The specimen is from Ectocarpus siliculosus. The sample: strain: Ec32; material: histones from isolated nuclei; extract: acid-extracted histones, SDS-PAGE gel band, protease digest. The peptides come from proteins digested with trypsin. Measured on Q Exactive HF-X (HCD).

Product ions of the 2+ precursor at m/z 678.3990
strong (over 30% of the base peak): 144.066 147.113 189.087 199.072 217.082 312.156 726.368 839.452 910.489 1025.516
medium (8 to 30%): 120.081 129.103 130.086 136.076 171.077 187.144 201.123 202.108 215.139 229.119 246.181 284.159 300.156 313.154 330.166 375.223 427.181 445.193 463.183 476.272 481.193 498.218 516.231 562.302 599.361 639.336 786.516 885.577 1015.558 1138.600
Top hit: GTPSQVAVVVSALK, probability 0.90
Mods: none; Calculated monoisotopic mass: 1354.7820 Da; Error: +1.1 ppm; Share of listed intensity explained: 14%; Cleavages seen: 5 of 13; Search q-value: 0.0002; Species: Ectocarpus siliculosus
Interpreted peaks: 147.113 [y1]; 786.516 [y8]; 885.577 [y9]; 599.361 [y12^2+]; 839.452 [b9]; 129.103 [y1-H2O]; 130.086 [y1-NH3]